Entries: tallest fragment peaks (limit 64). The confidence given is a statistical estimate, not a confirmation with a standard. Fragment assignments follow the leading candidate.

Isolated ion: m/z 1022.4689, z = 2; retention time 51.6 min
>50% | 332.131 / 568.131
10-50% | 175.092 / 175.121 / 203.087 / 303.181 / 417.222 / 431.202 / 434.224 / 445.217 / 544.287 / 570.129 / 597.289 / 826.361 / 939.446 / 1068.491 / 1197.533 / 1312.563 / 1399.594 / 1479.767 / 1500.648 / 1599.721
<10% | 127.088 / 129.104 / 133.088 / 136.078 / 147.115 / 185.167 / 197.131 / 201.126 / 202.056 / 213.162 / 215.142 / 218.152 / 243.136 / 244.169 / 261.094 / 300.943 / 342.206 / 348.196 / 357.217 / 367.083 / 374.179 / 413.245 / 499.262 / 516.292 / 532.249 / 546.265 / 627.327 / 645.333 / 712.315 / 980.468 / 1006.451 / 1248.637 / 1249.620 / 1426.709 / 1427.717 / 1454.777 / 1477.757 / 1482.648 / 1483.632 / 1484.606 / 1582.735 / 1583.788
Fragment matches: 175.121 y1, 303.181 y2, 434.224 y3, 597.289 y4, 712.315 y5, 826.361 y6, 939.446 y7, 1068.491 y8, 1197.533 y9, 1312.563 y10, 1399.594 y11, 1500.648 y12, 1599.721 y13, 203.087 b2, 332.131 b3, 445.217 b4, 544.287 b5, 645.333 b6, 627.327 b6-H2O, 175.092 a2, 417.222 a4, 516.292 a5, 185.167 internal IV-CO, 201.126 internal VT, 213.162 internal IV, 215.142 internal EI-CO, 243.136 internal EI, 261.094 internal ME, 342.206 internal EIV, 374.179 internal MEI, 136.078 imm(Y)
Best hit: AMEIVTSDEELNDYMQR (confidence 0.99)
Modified residues: none
Molecular formula: C84H134N22O33S2
Calculated mass: 2042.8925 Da
Matched intensity: 67%
Bond coverage: 15 of 16
Order not shown by the fragments: A1-M2

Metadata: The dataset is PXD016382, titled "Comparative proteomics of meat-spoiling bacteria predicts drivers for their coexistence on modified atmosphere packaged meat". Sample details: material: bacterial cells; medium: meat simulation medium; time: exponential growth phase. Proteins were subjected to digestion with trypsin. Tandem mass spectra were obtained on Q Exactive HF-X by means of HCD fragmentation.